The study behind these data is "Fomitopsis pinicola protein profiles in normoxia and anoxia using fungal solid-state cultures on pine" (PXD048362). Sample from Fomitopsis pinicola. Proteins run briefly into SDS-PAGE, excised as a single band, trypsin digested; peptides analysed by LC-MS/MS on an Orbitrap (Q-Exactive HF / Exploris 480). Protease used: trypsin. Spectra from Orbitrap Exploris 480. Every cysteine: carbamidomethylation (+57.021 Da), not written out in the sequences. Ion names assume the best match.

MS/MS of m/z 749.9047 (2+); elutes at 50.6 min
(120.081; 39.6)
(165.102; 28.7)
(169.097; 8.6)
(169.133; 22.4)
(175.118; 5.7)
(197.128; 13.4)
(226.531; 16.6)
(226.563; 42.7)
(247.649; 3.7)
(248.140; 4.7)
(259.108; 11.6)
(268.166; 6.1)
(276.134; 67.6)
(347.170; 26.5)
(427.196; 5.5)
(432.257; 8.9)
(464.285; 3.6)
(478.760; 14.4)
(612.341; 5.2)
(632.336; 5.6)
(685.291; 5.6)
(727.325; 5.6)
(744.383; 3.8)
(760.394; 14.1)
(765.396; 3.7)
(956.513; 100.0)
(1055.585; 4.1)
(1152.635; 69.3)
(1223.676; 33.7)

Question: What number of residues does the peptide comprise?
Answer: Its length is 14 residues.

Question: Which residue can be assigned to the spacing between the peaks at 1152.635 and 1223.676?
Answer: gap=71.041; residue=alanine (A); residue mass=71.037

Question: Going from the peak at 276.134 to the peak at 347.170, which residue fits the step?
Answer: Measured gap 71.036 versus residue mass 71.037: a match to alanine (A).

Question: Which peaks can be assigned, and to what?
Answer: y1 (175.118), y4 (432.257), y6 (632.336), y7 (760.394), y9 (956.513), y9^2 (478.760), y10 (1055.585), y11 (1152.635), y12 (1223.676), y12^2 (612.341), b2 (276.134), b3 (347.170), b2-17 (259.108), b4-17 (427.196), a2 (248.140), int AP (169.097), int PV-28 (169.133), int PV (197.128), int APV (268.166), Imm-F (120.081)

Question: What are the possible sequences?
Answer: FQAPVPVQAEGTVR
Conf.: near certain
Next best: n/a

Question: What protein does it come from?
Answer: Carboxylic ester hydrolase (FOMPIDRAFT_129200, S8F890, Fomitopsis schrenkii), residues 203 to 216.